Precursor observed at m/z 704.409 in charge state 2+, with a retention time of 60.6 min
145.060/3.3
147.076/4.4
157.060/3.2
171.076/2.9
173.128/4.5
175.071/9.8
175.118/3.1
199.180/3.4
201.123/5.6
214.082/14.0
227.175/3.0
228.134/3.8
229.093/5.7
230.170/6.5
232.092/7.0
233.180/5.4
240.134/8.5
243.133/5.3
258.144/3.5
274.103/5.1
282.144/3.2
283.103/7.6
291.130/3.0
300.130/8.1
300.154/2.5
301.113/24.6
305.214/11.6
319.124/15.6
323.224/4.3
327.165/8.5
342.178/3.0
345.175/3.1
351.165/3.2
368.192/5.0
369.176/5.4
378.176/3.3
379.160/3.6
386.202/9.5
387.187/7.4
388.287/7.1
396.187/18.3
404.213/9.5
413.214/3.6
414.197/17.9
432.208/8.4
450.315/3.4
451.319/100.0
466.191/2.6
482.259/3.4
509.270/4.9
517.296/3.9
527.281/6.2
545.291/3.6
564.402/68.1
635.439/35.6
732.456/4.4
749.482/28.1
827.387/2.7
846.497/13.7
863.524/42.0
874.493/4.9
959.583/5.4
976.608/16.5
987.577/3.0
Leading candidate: SSGSLLNNAIK[TMTpro]
Confidence: 99%
Elemental formula: C54[13C]7H107N15[15N]2O20 | Explained intensity: 79% | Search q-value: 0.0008 | Precursor neutral mass: 1406.803 Da
Labelled peaks: SG internal 145.06, a2 147.08, b2-H2O 157.06, SL-CO internal 173.13, b2 175.07, LL-CO internal 199.18, SL internal 201.12, b3-H2O 214.08, LL internal 227.18, LN internal 228.13, NN internal 229.09, b3 232.09, GSL-H2O internal 240.13, GSL internal 258.14, a4 291.13, NNA internal 300.13, b4-H2O 301.11, tag ion 305.21, b4 319.12, LNN internal 342.18, SGSL internal 345.18, a5 404.21, LNNA internal 413.21, b5-H2O 414.20, b5 432.21, y1 451.32, a6 517.30, b6-H2O 527.28, b6 545.29, y2 564.40, y3 635.44, y4-NH3 732.46, y4 749.48, b9-NH3 827.39, y5-NH3 846.50, y5 863.52, y6-NH3 959.58, y6 976.61

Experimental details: Sample species: Homo sapiens. The proteins were cleaved with trypsin. Acquired on Orbitrap Exploris 480 with HCD.